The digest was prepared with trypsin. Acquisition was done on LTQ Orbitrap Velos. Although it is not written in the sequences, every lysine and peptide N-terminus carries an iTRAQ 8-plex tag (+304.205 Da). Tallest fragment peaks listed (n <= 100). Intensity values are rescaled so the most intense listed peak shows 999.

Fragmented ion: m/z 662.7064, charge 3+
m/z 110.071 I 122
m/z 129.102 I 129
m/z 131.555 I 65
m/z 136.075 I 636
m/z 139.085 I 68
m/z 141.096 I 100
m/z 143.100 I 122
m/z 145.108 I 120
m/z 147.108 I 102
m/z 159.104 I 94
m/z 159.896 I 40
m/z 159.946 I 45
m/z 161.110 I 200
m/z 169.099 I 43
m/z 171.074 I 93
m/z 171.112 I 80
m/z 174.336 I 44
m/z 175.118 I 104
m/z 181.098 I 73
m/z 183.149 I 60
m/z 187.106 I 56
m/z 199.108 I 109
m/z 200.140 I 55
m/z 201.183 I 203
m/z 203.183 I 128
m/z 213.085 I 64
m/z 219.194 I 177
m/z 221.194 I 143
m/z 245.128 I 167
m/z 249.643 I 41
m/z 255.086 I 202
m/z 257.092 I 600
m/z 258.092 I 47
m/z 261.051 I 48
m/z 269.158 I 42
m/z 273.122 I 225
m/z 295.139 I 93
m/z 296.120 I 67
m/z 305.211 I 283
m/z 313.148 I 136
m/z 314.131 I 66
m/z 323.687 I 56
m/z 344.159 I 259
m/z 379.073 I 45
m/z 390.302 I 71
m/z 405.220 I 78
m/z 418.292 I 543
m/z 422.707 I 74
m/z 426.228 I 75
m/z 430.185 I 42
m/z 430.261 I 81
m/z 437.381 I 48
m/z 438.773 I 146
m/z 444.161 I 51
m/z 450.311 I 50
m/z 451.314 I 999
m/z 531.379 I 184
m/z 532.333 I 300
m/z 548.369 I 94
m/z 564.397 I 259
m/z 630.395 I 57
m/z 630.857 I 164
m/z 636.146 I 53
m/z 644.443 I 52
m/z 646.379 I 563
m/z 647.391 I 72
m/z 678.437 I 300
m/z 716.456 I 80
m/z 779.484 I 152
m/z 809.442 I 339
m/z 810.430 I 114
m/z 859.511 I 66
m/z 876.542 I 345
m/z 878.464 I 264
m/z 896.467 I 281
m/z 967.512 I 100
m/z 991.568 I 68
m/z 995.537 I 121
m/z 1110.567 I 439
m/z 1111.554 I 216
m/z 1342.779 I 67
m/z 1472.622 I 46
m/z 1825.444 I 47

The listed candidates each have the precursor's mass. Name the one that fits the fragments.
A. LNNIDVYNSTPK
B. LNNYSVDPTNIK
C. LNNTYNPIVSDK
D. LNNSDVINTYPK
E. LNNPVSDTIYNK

LNNYSVDPTNIK (B). b and y ions with a match: 5 for A, 14 for B, 4 for C, 5 for D and 4 for E.

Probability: 99%
Fragment ions: immonium Y = 136.075 | internal PT-28 = 171.112 | internal SV = 187.106 | internal PT = 199.108 | internal DP = 213.085 | internal PTN-18 = 295.139 | internal DPT-18 = 296.120 | cleaved tag = 305.211 | internal PTN = 313.148 | internal DPT = 314.131 | a1 = 390.302 | b1 = 418.292 | internal PTNI = 426.228 | y5-17^2 = 430.261 | y5^2 = 438.773 | y1 = 451.314 | b2 = 532.333 | y2 = 564.397 | b3 = 646.379 | y3 = 678.437 | y4 = 779.484 | b4 = 809.442 | y5-17 = 859.511 | y5 = 876.542 | b5-18 = 878.464 | b5 = 896.467 | y6 = 991.568 | b6 = 995.537 | b7 = 1110.567